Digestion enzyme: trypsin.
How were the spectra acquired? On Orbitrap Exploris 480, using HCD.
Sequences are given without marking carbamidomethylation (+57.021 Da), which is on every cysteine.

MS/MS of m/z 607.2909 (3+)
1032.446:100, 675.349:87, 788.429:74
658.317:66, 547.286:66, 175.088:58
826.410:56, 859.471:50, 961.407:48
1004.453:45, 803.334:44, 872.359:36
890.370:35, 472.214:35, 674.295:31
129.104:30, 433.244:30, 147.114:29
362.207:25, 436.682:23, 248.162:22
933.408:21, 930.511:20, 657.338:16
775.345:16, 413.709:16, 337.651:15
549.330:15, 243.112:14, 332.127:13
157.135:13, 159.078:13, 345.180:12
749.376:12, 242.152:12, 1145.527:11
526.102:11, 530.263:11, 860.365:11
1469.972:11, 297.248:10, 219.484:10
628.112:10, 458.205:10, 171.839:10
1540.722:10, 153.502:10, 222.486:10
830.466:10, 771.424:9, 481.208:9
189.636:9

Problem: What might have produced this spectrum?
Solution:
#1 GREEW[Oxidation]ESAALQNANTK | fairly confident

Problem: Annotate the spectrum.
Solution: 129.104 -> y1-H2O | 147.114 -> y1 | 159.078 -> int(SA) | 242.152 -> int(LQ) | 243.112 -> int(QN) | 248.162 -> y2 | 332.127 -> int(EW[Oxidation]) | 337.651 -> b5++ | 345.180 -> y3-NH3 | 362.207 -> y3 | 433.244 -> y4 | 436.682 -> b7-H2O++ | 472.214 -> b4 | 481.208 -> b8++ | 530.263 -> y5-NH3 | 547.286 -> y5 | 657.338 -> y6-H2O | 658.317 -> y6-NH3 | 674.295 -> b5 | 675.349 -> y6 | 775.345 -> a6 | 788.429 -> y7 | 803.334 -> b6 | 859.471 -> y8 | 872.359 -> b7-H2O | 890.370 -> b7 | 930.511 -> y9 | 933.408 -> a8 | 961.407 -> b8 | 1004.453 -> a9 | 1032.446 -> b9 | 1145.527 -> b10